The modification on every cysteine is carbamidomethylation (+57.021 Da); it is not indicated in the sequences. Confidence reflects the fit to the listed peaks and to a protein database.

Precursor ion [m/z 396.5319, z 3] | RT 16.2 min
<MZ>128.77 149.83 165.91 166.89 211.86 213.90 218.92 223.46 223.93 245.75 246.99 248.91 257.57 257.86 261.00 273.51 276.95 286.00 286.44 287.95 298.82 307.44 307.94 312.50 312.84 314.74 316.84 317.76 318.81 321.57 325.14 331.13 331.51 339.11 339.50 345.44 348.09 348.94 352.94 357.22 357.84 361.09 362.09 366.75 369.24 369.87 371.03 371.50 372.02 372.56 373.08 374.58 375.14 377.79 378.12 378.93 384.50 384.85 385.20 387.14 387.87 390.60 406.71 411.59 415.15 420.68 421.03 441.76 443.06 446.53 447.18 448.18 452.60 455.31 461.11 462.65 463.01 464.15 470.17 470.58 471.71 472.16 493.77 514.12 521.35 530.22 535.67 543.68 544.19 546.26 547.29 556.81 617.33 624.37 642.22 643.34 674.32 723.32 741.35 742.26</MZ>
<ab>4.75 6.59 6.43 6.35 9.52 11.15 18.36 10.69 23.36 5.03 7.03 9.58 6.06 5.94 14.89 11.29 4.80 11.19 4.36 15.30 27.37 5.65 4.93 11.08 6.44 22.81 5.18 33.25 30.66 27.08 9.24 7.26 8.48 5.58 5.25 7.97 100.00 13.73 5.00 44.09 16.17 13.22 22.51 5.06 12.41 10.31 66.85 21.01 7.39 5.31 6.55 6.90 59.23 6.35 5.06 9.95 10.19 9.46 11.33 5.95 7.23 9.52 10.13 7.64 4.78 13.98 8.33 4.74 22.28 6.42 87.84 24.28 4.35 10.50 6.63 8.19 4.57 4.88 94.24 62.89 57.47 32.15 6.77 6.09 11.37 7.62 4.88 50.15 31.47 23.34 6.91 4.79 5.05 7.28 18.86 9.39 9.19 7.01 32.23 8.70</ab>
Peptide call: TM(ox)GHAGAVVSGGK
How sure: firm
Could also be: nothing close
Elemental formula: C48H82N16O17S
Precursor mass error: -2.2 ppm
Matched intensity: 42%
Cleavages seen: 11 of 12
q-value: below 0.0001
Peak identities:
* 261.00 = y(3)
* 348.09 = y(4)
* 447.18 = y(5)
* 546.26 = y(6)
* 617.33 = y(7)
* 674.32 = y(8)
* 441.76 = y(10)^2
* 470.17 = y(11)^2
* 543.68 = y(12)^2
* 443.06 = b(4)
* 514.12 = b(5)
* 286.00 = b(6)^2
* 642.22 = b(7)
* 321.57 = b(7)^2
* 741.35 = b(8)
* 371.03 = b(8)^2
* 420.68 = b(9)^2
* 464.15 = b(10)^2
* 521.35 = b(12)^2
* 331.13 = y(4)-NH3
* 455.31 = b(10)-H2O^2
* 390.60 = prec-H2O^3
* 448.18 = y(5) iso1
* 547.29 = y(6) iso1
* 643.34 = b(7) iso1
* 742.26 = b(8) iso1

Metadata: The biological material was derived from Rhizobium cf. leguminosarum. Sample conditions: material: whole cell lysate; treatment: sulfoquinovose. Enzyme used for proteolysis: trypsin. The fragmentation method was CID, and the measurements were made on LTQ Orbitrap Elite. Fragment tolerance: 0.5 m/z.